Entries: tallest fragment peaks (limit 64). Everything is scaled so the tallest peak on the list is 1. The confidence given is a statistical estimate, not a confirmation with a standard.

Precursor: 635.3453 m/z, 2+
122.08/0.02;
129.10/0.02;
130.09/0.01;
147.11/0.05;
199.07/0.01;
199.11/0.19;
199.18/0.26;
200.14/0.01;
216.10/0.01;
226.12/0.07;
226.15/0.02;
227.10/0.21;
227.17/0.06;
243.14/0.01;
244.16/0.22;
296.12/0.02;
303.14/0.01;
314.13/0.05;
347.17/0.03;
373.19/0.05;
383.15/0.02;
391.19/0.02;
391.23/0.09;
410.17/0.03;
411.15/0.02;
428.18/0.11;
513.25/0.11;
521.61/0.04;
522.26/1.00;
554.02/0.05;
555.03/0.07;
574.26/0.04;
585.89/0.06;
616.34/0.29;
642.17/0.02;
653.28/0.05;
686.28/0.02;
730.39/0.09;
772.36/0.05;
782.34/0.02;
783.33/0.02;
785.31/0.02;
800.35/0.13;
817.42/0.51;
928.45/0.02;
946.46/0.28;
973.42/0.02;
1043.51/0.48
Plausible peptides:
* LLPESNPQFPK | 99%
Modified residues: none
Calculated mass: 1268.6765 Da
Mass error: -0.3 ppm
Intensity explained: 85%
Protein: Dynein heavy chain (SS50377_13758, V6LR57)
Ion assignments: 129.10 = y1-H2O, 130.09 = y1-NH3, 147.11 = y1, 199.11 = PE-CO internal, 199.18 = a2, 226.12 = PQ internal, 226.15 = y2-H2O, 227.10 = PE internal, 227.17 = b2, 244.16 = y2, 296.12 = PES-H2O internal, 314.13 = PES internal, 373.19 = PQF internal, 391.23 = y3, 428.18 = PESN internal, 513.25 = y9-H2O++, 522.26 = y9++, 616.34 = y5, 653.28 = PESNPQ internal, 730.39 = y6, 817.42 = y7, 928.45 = y8-H2O, 946.46 = y8, 1043.51 = y9

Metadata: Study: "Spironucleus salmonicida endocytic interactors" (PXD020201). Species sampled: Spironucleus salmonicida. Native anti-HA co-immunoprecipitation from wild-type and HA-CHC transgenic S. salmonicida trophozoites without cross-linking; SDS-PAGE, Instant blue staining, in-gel trypsin digestion; label-free LC-MS/MS on Orbitrap Fusion Lumos; Scaffold spectral-count filtering. Recorded for this sample: extract: native anti-HA co-immunoprecipitation eluate. Proteins were proteolysed with trypsin. Measurements were performed with Orbitrap Fusion Lumos as the instrument.